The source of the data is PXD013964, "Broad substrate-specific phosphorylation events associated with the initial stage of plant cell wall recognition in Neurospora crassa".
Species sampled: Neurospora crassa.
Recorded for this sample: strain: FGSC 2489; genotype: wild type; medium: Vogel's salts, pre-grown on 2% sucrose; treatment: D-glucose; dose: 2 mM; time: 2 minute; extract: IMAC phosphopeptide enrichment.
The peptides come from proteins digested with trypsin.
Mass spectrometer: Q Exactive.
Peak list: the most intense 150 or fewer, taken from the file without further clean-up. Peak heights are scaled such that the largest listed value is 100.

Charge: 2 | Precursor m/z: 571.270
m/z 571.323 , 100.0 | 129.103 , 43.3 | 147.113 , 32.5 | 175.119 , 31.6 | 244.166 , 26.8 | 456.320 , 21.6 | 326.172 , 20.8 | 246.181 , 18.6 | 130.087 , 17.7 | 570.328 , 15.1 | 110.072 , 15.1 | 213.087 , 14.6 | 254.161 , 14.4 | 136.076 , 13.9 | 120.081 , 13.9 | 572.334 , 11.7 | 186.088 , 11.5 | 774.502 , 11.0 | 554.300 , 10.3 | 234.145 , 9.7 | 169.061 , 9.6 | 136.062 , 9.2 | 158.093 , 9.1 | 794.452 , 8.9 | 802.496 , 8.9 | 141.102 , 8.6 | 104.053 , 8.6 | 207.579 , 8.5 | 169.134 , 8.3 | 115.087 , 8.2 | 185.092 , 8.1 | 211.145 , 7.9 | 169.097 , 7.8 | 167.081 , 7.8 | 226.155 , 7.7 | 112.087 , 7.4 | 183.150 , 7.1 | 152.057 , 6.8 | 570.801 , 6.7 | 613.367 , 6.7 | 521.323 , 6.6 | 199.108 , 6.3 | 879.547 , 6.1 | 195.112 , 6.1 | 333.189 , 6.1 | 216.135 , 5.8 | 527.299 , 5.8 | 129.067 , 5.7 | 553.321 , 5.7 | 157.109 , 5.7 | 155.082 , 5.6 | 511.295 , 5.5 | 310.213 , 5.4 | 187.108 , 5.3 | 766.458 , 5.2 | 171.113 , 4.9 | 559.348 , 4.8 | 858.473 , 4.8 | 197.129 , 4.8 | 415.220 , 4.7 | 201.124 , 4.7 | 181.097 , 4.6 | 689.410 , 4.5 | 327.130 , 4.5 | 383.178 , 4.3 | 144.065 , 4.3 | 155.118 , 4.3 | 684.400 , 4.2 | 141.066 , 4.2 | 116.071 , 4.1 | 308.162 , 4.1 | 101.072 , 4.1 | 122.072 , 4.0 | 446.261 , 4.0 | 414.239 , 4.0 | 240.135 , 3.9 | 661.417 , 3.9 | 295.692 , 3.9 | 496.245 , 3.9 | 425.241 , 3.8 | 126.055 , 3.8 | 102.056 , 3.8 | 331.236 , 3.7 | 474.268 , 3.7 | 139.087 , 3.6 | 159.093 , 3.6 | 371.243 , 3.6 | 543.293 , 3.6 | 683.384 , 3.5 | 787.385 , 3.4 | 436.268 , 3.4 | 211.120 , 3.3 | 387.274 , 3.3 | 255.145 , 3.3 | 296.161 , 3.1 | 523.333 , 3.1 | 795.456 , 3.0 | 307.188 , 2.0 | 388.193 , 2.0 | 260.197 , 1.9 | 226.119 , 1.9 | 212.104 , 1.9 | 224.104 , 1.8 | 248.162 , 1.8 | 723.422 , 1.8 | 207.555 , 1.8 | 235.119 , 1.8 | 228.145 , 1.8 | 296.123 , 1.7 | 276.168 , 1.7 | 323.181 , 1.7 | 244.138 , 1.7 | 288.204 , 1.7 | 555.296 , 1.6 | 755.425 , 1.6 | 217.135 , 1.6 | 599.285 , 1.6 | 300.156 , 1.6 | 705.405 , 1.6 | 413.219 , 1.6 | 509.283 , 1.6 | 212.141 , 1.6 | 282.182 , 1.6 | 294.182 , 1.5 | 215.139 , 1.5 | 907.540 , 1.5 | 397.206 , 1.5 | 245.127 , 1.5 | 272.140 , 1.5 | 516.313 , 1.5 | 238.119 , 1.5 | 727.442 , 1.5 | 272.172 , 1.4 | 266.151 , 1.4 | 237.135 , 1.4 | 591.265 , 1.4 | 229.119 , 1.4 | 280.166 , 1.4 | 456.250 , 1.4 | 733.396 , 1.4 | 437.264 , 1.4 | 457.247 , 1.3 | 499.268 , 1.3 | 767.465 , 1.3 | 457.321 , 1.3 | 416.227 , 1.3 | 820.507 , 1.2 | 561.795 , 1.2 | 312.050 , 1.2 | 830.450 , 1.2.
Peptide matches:
1. GQMS(+79.97)VLDALK (probable, 90%)
Modifications: phosphorylation on S4 | Chemical formula: C45H81N12O18PS | Bonds covered: 6 of 9 | Protein: 40S ribosomal protein S12 (NCU06432, Q7RV74) | Protein positions: 25-34 | Species: Neurospora crassa | Order not fixed by the main ion series: G1-Q2, M3-V5
Ions assigned:
m/z 101.072: imm. Q
m/z 104.053: imm. M
m/z 129.103: y1-H2O
m/z 130.087: y1-NH3
m/z 147.113: y1
m/z 158.093: a2
m/z 169.061: b2-NH3
m/z 186.088: b2
m/z 260.197: y2
m/z 331.236: y3
m/z 446.261: y4
m/z 559.348: y5
m/z 727.442: y7-H3PO4
m/z 858.473: y8-H3PO4